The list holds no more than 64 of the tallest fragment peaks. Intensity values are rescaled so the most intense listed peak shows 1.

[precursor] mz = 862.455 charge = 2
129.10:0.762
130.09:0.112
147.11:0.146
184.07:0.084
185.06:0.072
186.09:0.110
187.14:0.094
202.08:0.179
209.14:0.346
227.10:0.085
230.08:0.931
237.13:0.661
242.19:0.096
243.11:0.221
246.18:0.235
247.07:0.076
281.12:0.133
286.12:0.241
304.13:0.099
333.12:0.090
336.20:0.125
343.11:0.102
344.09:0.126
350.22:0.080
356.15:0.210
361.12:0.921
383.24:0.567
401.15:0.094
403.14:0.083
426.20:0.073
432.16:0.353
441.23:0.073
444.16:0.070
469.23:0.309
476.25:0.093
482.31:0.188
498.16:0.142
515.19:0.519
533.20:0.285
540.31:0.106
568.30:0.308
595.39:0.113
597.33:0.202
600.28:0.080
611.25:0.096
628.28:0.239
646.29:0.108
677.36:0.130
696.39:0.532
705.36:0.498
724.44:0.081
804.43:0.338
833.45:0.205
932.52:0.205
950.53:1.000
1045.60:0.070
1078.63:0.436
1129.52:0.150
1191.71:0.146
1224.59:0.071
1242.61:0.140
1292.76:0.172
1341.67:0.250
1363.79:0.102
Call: NDMATIKPEEIVHVK
Assignment confidence: 0.99
Formula: C75H126N20O24S
Explained intensity: 79%
Backbone bonds with an ion: 12 of 14
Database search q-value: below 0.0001
Residues the ladder does not order: N1-D2, P8-E9
What each peak is: [(129.10, "y1-18"), (130.09, "y1-17"), (147.11, "y1"), (202.08, "a2"), (209.14, "internal VH-28"), (227.10, "internal PE"), (230.08, "b2"), (237.13, "internal VH"), (242.19, "internal IK"), (246.18, "y2"), (247.07, "internal DM"), (286.12, "internal MAT-18"), (304.13, "internal MAT"), (333.12, "a3"), (336.20, "internal VHV"), (343.11, "b3-18"), (344.09, "b3-17"), (350.22, "internal IVH"), (356.15, "internal PEE"), (361.12, "b3"), (383.24, "y3"), (432.16, "b4"), (469.23, "internal PEEI"), (482.31, "y4"), (515.19, "b5-18"), (533.20, "b5"), (568.30, "internal PEEIV"), (595.39, "y5"), (628.28, "b6-18"), (646.29, "b6"), (705.36, "internal PEEIVH"), (724.44, "y6"), (932.52, "y8-18"), (950.53, "y8"), (1078.63, "y9"), (1129.52, "b10"), (1191.71, "y10"), (1224.59, "b11-18"), (1242.61, "b11"), (1292.76, "y11"), (1341.67, "b12"), (1363.79, "y12")]

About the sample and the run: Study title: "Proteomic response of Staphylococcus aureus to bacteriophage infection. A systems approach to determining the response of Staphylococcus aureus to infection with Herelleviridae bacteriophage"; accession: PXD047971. This sample is of Staphylococcus aureus origin. Experimental condition: strain: SA191REV (sequence type 239); material: cells; medium: LB. The protease here was trypsin. What were the spectra measured on? Q Exactive HF.